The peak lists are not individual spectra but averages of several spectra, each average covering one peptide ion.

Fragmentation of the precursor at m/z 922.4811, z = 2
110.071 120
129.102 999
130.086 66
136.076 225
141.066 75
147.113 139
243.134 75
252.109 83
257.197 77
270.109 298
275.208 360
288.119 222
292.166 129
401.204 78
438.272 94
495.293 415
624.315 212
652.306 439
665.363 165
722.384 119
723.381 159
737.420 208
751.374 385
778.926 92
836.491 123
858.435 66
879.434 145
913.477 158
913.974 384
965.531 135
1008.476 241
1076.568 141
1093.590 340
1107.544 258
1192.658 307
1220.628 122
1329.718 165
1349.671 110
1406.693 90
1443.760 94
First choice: ASELNHVQEVLEGYKK
Match confidence: firm, 99%
Molecular formula: C81H130N22O27
Monoisotopic mass: 1842.9476 Da
Intensity explained: 99%
Bonds covered: 13 of 15
Residues the ladder does not order: A1-E3
Ions assigned: {"y1": 147.113, "y2": 275.208, "y3": 438.272, "y4": 495.293, "y6": 737.420, "y7": 836.491, "y8": 965.531, "y9": 1093.590, "y10": 1192.658, "y11": 1329.718, "y11 2+": 665.363, "y12": 1443.760, "y12 2+": 722.384, "y13 2+": 778.926, "b3": 288.119, "b4": 401.204, "b6": 652.306, "b7": 751.374, "b8": 879.434, "b9": 1008.476, "b10": 1107.544, "b11": 1220.628, "b12": 1349.671, "b13": 1406.693, "y1-H2O": 129.102, "y1-NH3": 130.086, "y2-H2O": 257.197, "y9-NH3": 1076.568, "b2-H2O": 141.066, "b3-H2O": 270.109, "a6": 624.315, "a7": 723.381, "parent-H2O 2+": 913.477, "parent-NH3 2+": 913.974, "internal EL": 243.134, "internal NH": 252.109, "internal YK": 292.166, "Imm-H": 110.071, "Imm-Y": 136.076}

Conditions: The biological material was derived from Homo sapiens. Frag. method: HCD.